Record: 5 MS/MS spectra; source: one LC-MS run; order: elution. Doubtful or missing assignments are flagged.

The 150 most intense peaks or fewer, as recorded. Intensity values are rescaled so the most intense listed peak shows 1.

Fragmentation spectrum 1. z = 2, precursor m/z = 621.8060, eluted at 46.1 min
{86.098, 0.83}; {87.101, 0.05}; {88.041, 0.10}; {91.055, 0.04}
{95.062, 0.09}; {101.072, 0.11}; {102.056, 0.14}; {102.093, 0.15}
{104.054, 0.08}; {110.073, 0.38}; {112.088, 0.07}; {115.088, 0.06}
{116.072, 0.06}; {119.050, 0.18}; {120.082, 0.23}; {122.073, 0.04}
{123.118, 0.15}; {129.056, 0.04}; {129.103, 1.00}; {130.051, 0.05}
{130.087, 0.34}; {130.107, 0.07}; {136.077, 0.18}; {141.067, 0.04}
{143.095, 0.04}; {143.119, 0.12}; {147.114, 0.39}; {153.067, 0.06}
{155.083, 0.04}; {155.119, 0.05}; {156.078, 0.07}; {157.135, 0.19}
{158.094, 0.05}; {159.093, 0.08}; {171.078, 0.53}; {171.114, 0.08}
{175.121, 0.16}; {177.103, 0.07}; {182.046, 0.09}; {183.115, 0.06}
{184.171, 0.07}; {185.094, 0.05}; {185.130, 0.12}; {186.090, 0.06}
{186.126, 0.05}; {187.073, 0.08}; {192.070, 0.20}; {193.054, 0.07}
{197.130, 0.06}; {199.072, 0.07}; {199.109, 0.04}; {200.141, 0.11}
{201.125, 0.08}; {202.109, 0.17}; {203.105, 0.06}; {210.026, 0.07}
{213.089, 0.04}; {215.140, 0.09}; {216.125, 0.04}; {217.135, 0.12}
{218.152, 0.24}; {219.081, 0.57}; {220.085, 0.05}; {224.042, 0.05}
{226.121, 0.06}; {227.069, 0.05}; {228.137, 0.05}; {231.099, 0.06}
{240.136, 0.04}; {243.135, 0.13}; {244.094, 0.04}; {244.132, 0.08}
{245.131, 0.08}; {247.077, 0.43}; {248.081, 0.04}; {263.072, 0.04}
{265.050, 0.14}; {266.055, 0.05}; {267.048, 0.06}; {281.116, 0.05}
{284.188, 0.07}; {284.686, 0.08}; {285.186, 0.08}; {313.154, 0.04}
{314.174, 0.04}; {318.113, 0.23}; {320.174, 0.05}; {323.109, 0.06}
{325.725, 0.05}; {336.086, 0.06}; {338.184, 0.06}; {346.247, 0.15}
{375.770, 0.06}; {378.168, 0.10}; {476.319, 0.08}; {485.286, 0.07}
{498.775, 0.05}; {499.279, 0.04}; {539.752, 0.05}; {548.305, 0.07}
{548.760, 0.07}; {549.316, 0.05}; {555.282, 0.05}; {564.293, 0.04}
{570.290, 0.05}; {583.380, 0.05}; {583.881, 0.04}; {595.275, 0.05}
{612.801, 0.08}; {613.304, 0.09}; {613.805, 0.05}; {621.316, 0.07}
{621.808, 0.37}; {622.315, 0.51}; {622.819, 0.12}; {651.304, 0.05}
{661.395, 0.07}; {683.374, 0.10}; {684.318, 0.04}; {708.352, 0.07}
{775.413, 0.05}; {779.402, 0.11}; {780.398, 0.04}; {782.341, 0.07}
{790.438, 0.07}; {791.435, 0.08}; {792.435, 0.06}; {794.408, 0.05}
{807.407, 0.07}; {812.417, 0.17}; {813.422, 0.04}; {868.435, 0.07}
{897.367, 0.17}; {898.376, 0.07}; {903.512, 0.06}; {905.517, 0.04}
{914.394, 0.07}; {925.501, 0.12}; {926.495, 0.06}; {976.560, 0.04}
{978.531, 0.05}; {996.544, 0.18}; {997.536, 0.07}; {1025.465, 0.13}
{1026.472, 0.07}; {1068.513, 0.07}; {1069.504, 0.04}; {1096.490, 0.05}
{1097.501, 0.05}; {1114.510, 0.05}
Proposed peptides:
1) DMALELSDKAK with a sodium ion in place of a proton (+21.982 Da) (unlocalised) (highly likely, 90%)
Ions assigned: y1 +K at 147.11, y2 +A at 218.15, y3 +K at 346.25, y5 +SD at 548.31, y6 +L at 661.40, y7 +E[+21.9819] at 812.42, y8 +L at 925.50, y9 +A at 996.54, y9(2+) at 498.78, y10(2+) +M at 564.29, b2 +DM at 247.08, b3 +A at 318.11, b7 at 782.34, b8 +D at 897.37, b9 +K at 1025.47, b10 +A at 1096.49, b10(2+) at 548.76, y1-H2O at 129.10, y1-NH3 at 130.09, y2-H2O at 200.14, y2-NH3 at 201.13, y7-H2O at 794.41, y9-H2O at 978.53, y10-H2O(2+) at 555.28, b10-H2O(2+) at 539.75, a1 at 88.04, a2 at 219.08, a10 at 1068.51, parent-H2O(2+) at 612.80, parent(2+) at 621.81, imm. L/I at 86.10, imm. M at 104.05, imm. L/I+i at 87.10, y1-H2O+i at 130.11, a2+i at 220.09, b2+i at 248.08, y9(2+)+i at 499.28, parent-H2O(2+)+i at 613.30, parent-H2O(2+)+2i at 613.81, y7+i at 813.42, b8+i at 898.38, b9+i at 1026.47, b10+i at 1097.50

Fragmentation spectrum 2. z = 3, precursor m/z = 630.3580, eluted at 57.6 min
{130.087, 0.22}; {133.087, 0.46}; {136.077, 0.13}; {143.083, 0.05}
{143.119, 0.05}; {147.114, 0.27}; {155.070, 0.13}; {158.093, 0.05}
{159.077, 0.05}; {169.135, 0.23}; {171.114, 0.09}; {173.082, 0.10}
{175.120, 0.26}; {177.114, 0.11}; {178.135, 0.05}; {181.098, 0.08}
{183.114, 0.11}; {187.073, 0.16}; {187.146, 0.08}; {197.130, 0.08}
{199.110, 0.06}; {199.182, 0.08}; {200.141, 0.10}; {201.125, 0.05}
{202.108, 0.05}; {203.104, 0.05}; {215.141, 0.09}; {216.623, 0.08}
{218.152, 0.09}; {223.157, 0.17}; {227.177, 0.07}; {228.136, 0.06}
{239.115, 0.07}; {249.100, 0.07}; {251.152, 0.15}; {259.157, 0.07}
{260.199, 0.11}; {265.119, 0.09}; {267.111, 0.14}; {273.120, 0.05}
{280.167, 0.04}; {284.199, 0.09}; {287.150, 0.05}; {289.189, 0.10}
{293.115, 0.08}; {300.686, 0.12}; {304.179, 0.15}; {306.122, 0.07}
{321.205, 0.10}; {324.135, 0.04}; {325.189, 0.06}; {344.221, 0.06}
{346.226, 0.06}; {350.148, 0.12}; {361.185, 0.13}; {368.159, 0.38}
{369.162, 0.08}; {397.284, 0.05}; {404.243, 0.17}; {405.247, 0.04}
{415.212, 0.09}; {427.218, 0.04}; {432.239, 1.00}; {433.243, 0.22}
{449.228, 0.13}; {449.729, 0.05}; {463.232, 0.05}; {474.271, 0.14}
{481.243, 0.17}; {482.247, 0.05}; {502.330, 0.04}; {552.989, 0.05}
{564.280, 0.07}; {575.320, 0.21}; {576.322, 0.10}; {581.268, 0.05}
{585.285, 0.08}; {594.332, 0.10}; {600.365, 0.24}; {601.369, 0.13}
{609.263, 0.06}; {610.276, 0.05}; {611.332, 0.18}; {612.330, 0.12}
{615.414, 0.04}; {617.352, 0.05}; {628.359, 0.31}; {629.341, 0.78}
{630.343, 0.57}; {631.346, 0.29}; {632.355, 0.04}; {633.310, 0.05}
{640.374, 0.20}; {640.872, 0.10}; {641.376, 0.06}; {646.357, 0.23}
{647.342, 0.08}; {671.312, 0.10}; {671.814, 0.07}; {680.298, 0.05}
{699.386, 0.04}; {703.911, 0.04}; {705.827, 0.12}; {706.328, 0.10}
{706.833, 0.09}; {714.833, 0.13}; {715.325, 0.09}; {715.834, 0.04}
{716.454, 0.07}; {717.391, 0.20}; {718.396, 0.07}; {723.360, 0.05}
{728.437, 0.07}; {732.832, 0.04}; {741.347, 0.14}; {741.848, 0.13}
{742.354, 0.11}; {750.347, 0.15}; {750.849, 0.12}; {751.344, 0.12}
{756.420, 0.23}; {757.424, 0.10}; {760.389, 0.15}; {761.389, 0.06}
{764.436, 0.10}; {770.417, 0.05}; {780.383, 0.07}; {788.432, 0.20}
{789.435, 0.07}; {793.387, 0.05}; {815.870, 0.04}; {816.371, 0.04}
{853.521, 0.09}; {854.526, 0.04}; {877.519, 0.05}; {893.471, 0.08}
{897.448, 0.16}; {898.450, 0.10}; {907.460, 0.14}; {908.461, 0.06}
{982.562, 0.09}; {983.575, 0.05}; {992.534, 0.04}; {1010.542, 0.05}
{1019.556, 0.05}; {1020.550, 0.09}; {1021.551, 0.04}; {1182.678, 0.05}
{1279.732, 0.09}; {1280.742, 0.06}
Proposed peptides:
1) PVQVGEPTVEHTIEILK (highly likely, 90%)
Ions assigned: y1 +K at 147.11, y2 +L at 260.20, y3(2+) +I at 187.15, y4 +E at 502.33, y5 +I at 615.41, y6 +T at 716.45, y7 +H at 853.52, y8 +E at 982.56, y10 +TV at 1182.68, y11 +P at 1279.73, y11(2+) at 640.37, b2 +PV at 197.13, b3 +Q at 325.19, y1-NH3 at 130.09, a2 at 169.14, y11(2+)+i at 640.87, y11(2+)+2i at 641.38, y7+i at 854.53, y11+i at 1280.74

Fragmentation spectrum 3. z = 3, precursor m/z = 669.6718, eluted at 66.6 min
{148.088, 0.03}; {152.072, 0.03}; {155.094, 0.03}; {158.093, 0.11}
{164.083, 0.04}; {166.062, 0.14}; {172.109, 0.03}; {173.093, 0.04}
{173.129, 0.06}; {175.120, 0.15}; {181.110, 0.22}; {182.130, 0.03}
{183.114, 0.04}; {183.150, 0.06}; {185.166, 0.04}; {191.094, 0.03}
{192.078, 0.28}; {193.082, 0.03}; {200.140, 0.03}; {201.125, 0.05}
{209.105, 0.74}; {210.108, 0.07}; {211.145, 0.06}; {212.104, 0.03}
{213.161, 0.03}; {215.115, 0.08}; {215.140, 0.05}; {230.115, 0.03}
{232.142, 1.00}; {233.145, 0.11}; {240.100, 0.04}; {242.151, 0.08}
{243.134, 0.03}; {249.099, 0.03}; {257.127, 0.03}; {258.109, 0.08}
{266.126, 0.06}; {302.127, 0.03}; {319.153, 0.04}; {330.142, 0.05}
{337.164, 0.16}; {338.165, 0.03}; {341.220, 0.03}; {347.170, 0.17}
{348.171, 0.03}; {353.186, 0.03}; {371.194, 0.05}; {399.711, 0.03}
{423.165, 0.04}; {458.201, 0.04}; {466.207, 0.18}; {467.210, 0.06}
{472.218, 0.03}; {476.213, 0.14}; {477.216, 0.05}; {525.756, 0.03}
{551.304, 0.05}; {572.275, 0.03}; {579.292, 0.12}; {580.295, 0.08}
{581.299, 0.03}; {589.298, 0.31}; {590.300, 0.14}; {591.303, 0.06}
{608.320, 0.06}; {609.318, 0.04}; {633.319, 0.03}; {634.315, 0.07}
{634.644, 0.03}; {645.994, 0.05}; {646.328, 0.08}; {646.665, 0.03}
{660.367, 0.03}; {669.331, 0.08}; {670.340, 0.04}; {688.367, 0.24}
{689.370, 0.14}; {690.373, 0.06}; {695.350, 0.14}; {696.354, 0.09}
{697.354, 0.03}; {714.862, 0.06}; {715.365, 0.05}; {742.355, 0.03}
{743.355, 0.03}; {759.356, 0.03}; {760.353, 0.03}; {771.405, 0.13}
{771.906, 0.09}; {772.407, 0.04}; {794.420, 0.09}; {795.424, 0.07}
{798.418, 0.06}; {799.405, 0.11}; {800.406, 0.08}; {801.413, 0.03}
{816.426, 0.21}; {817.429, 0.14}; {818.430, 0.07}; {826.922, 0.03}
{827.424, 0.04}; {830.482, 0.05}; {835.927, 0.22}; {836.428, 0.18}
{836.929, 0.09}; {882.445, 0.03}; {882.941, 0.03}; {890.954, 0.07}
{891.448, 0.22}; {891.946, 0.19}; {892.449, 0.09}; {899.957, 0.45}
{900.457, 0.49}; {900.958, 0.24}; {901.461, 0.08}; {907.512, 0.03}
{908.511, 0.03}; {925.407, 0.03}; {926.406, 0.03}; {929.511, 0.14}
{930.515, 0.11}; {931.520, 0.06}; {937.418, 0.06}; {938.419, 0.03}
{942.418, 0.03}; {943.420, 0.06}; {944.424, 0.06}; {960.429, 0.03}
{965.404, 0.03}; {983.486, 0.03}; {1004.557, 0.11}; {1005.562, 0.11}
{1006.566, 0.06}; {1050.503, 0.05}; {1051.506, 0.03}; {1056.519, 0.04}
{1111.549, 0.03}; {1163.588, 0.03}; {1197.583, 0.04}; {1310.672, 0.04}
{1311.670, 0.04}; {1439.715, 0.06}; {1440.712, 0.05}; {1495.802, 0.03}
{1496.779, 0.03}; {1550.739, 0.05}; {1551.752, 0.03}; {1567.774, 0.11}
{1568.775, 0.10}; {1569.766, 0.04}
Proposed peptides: unknown

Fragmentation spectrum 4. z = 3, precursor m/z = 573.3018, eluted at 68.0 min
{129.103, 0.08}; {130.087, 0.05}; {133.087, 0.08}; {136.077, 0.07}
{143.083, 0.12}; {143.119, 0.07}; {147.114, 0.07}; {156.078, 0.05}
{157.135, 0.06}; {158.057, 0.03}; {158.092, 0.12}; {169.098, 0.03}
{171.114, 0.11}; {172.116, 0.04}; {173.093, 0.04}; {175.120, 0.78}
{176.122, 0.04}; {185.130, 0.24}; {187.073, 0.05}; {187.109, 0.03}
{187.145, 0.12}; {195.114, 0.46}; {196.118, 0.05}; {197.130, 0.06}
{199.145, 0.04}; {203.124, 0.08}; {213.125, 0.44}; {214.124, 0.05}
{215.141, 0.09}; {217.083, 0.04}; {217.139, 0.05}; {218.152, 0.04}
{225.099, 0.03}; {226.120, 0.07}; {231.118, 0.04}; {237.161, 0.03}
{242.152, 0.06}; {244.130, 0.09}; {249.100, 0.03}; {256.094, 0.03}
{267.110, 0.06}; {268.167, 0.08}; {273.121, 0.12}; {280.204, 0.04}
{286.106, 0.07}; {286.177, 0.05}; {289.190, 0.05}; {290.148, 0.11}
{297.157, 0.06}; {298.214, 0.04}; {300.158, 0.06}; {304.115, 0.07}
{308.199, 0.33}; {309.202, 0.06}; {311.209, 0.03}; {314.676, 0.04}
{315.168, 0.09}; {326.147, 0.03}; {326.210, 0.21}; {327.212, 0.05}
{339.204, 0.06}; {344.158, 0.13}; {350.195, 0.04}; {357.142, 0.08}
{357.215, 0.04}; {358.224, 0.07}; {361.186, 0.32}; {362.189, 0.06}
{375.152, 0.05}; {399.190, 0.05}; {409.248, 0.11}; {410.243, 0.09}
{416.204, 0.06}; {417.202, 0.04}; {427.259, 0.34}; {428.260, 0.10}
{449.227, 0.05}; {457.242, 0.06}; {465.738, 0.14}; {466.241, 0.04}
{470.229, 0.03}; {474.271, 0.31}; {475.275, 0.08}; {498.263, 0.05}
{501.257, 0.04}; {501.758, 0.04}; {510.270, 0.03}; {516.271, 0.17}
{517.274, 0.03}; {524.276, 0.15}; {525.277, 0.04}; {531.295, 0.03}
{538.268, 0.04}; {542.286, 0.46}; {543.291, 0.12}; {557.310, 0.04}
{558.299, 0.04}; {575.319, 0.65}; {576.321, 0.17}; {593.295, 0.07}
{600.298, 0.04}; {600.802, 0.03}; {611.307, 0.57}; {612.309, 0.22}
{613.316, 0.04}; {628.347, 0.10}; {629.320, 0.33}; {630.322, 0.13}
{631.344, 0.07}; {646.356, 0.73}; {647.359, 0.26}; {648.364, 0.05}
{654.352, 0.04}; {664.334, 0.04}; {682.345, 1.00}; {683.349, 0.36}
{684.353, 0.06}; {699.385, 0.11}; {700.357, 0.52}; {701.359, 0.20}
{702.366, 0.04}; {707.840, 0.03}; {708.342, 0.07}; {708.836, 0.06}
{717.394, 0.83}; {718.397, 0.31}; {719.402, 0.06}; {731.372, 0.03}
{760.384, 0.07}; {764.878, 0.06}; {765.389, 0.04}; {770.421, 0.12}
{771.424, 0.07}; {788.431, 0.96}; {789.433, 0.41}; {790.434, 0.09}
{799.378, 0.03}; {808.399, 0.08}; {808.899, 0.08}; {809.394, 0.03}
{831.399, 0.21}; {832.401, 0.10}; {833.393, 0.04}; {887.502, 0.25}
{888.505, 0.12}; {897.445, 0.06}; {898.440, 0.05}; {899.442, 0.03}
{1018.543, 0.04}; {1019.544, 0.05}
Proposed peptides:
1) [+26.0157]-VSITDSAMVAAATLADR (highly likely, 90%)
Ions assigned: y1 +R at 175.12, y2 +D at 290.15, y3 +A at 361.19, y4 +L at 474.27, y5 +T at 575.32, y6 +A at 646.36, y7 +A at 717.39, y8 +A at 788.43, y9 +V at 887.50, y10 +M at 1018.54, b2 +[+26.0157]-VS at 213.13, b3 +I at 326.21, b4 +T at 427.26, b5 +D at 542.29, b6 +S at 629.32, b7 +A at 700.36, b8 +M at 831.40, y1-NH3 at 158.09, y2-NH3 at 273.12, y3-NH3 at 344.16, y4-NH3 at 457.24, y5-H2O at 557.31, y6-H2O at 628.35, y6-H2O(2+) at 314.68, y6-NH3(2+) at 315.17, y7-H2O at 699.39, y7-H2O(2+) at 350.20, y8-H2O at 770.42, y10-NH3(2+) at 501.26, b2-H2O at 195.11, b3-H2O at 308.20, b4-H2O at 409.25, b5-H2O at 524.28, b6-H2O at 611.31, b7-H2O at 682.35, a2 at 185.13, a3 at 298.21, AA internal at 143.08, VA-CO internal at 143.12, VA internal at 171.11, AT internal at 173.09, AD internal at 187.07, IT-CO internal at 187.15, IT-H2O internal at 197.13, MV-CO internal at 203.12, IT internal at 215.14, TD internal at 217.08, AAT-H2O internal at 226.12, MV internal at 231.12, VAA internal at 242.15, AAT internal at 244.13, ATL-H2O internal at 268.17, TDS-H2O internal at 286.11, ATL internal at 286.18, LAD internal at 300.16, TDS internal at 304.12, AATL internal at 357.22, TDSA internal at 375.15, SITD internal at 417.20, VA internal+i at 172.12, y1+i at 176.12, b2-H2O+i at 196.12, b3-H2O+i at 309.20, b3+i at 327.21, y3+i at 362.19, b4+i at 428.26, y4+i at 475.28, y10-NH3(2+)+i at 501.76, b5-H2O+i at 525.28, b5+i at 543.29, y5+i at 576.32, b6-H2O+i at 612.31, b6-H2O+2i at 613.32, b6+i at 630.32, y6+i at 647.36, y6+2i at 648.36, b7-H2O+i at 683.35, b7-H2O+2i at 684.35, b7+i at 701.36, b7+2i at 702.37, y7+i at 718.40, y7+2i at 719.40, y8-H2O+i at 771.42, y8+i at 789.43, y8+2i at 790.43, b8+i at 832.40, y9+i at 888.51, y10+i at 1019.54

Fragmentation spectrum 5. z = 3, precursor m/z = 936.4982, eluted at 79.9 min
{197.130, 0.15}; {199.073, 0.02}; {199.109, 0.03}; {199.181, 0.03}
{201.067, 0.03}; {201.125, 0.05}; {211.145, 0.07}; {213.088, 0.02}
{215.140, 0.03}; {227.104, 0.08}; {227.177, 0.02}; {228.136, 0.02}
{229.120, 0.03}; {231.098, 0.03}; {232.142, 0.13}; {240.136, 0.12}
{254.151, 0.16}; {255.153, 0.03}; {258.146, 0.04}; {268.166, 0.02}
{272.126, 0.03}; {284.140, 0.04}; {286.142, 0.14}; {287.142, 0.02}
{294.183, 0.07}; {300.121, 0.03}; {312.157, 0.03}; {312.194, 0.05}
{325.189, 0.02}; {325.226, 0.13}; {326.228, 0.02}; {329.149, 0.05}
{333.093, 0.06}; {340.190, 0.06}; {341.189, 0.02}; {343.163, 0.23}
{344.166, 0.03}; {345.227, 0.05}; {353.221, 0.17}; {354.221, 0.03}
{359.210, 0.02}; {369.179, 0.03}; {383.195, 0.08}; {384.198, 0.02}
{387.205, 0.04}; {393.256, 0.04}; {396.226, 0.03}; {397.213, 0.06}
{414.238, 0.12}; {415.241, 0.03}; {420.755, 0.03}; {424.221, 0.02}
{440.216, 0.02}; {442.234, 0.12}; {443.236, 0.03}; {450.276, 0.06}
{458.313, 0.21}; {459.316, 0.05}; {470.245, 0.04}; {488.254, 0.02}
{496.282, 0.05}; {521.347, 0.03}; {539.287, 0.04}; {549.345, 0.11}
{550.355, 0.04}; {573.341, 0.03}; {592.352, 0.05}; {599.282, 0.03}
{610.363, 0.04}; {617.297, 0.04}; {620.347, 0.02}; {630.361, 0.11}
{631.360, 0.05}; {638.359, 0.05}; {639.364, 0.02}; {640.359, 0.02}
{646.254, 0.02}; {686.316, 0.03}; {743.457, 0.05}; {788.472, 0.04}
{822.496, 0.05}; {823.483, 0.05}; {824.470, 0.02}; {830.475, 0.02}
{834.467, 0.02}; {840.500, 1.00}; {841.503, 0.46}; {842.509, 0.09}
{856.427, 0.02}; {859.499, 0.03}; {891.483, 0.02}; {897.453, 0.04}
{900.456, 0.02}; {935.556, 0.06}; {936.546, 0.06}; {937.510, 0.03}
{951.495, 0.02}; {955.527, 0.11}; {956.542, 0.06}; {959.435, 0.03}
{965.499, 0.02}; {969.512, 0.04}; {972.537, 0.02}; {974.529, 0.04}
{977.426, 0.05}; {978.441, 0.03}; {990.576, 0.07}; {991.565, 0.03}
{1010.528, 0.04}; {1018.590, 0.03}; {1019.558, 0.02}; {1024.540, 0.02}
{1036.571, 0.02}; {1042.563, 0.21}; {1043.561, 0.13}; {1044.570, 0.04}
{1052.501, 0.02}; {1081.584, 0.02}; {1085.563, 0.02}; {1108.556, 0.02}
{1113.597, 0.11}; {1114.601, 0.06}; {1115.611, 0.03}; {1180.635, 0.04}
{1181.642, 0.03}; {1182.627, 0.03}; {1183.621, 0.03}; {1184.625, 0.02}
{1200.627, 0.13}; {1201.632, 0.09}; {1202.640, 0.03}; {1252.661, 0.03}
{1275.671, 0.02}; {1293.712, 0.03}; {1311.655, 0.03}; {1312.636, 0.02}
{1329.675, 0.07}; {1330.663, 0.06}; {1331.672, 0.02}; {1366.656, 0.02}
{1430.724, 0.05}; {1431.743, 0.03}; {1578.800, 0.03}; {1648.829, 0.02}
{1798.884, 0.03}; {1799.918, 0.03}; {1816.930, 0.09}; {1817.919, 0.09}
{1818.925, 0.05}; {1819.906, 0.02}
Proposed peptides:
1) DGIGVPVPVGVPAAFTESASDPLGDLIGR with an M+1 precursor (almost certain, 99%)
Ions assigned: y2 +GR at 232.14, y3 +I at 345.23, y4 +L at 458.31, y5 +D at 573.34, y6 +G at 630.36, y8 +PL at 840.50, y8(2+) at 420.76, y9 +D at 955.53, y10 +S at 1042.56, y11 +A at 1113.60, y12 +S at 1200.63, y13 +E at 1329.68, y14 +T at 1430.72, y16 +AF at 1648.83, y18 +PA at 1816.93, b3 +DGI at 286.14, b4 +G at 343.16, b5 +V at 442.23, b6 +P at 539.29, b7 +V at 638.36, b11 at 990.58, y8-H2O at 822.50, y10-H2O at 1024.54, y12-H2O at 1182.63, y13-H2O at 1311.66, y13-NH3 at 1312.64, y18-NH3(2+) at 900.46, y26-NH3(2+) at 1252.66, b5-H2O at 424.22, b7-H2O at 620.35, a3 at 258.15, a5 at 414.24, a7 at 610.36, VP internal at 197.13, LI-CO internal at 199.18, DL-CO internal at 201.13, PL internal at 211.15, DP internal at 213.09, LI internal at 227.18, GIG internal at 228.14, DL internal at 229.12, TE internal at 231.10, PAA internal at 240.14, GVP internal at 254.15, VPA internal at 268.17, PVP internal at 294.18, SDP internal at 300.12, GVPA internal at 325.19, GVPV internal at 353.22, DPLG internal at 383.20, PAAF internal at 387.21, VPVP internal at 393.26, PVPVG internal at 450.28, PAAFT internal at 488.25, PLGDL internal at 496.28, PVPVGV internal at 549.35, PAAFTE internal at 617.30, GVP internal+i at 255.15, b3+i at 287.14, b4+i at 344.17, GVPV internal+i at 354.22, DPLG internal+i at 384.20, a5+i at 415.24, b5+i at 443.24, y4+i at 459.32, y6+i at 631.36, b7+i at 639.36, y8+i at 841.50, y8+2i at 842.51, y10+i at 1043.56, y10+2i at 1044.57, y11+i at 1114.60, y11+2i at 1115.61, y12-H2O+i at 1183.62, y12-H2O+2i at 1184.63, y12+i at 1201.63, y12+2i at 1202.64, y18+i at 1817.92, y18+2i at 1818.93

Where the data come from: In terms of species, the sample is from Mycolicibacterium smegmatis MC2 155. Sample details: strain: MC2155; treatment: anti-FLAG co-immunoprecipitation. The enzyme used for digestion was trypsin. Run on Q Exactive.